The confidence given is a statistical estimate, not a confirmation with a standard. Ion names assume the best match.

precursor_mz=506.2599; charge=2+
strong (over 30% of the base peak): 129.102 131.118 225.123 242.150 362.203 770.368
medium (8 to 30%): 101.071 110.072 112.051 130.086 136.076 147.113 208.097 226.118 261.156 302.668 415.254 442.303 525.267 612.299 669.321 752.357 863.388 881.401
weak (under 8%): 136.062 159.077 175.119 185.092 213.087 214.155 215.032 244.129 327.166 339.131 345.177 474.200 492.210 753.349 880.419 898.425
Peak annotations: 147.113 -> y1 +K, 261.156 -> y2 +N, 362.203 -> y3 +T, 525.267 -> y4 +Y, 612.299 -> y5 +S, 669.321 -> y6 +G, 770.368 -> y7 +T, 898.425 -> y8 +Q, 242.150 -> b2 +IQ, 129.102 -> y1-H2O, 130.086 -> y1-NH3, 244.129 -> y2-NH3, 345.177 -> y3-NH3, 752.357 -> y7-H2O, 753.349 -> y7-NH3, 880.419 -> y8-H2O, 881.401 -> y8-NH3, 225.123 -> b2-NH3, 214.155 -> a2, 159.077 -> internal-TG, 101.071 -> imm Q, 136.076 -> imm Y
Putative IDs:
  IQTGSYTNK: 0.99
Mods: none
Formula: C43H70N12O16
Theoretical neutral mass: 1010.5033 Da
Error: +1.9 ppm
Share of listed intensity explained: 66%
Order not fixed by the main ion series: none

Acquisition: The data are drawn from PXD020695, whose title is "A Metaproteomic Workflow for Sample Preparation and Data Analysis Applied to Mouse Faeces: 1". Conditions of this sample: organism: mouse gut metagenome; material: faeces. The proteins underwent trypsin digestion. The instrument was Q Exactive HF, and the fragmentation method was HCD.